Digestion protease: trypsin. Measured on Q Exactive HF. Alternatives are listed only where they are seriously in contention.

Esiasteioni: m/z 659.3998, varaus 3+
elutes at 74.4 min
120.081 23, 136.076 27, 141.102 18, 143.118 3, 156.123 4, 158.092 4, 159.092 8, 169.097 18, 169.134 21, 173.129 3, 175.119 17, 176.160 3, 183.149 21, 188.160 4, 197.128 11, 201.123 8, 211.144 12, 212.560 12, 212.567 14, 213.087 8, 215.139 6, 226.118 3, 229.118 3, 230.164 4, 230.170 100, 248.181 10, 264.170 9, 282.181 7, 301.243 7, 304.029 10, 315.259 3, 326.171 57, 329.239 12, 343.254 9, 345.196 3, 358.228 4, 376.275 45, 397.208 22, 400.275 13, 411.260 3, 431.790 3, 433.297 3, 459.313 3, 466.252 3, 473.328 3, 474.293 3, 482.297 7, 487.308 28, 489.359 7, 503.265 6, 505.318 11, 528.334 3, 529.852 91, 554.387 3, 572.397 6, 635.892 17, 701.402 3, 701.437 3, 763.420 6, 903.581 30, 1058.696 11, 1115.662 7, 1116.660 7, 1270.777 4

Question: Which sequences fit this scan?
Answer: APLDIPVPDPVK[+229.1629]EK[+229.1629] - confident, 99%

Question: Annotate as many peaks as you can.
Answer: 141.102 (a2); 169.097 (b2); 230.170 (cleaved tag); 264.170 (b3-H2O); 282.181 (b3); 326.171 (internal PLD); 376.275 (y1); 397.208 (b4); 431.790 (y3^2+); 487.308 (y2-H2O); 505.318 (y2); 529.852 (y5^2+); 554.387 (internal PVK[+229.1629]); 635.892 (y7^2+); 1058.696 (y5); 1270.777 (y7)

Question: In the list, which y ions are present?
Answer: y1, y2, y3, y5 and y7.

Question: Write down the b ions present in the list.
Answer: b2, b3 and b4.

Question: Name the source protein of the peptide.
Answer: Proteasome activator complex subunit 1 (Psme1, P97371), residues 59 to 72.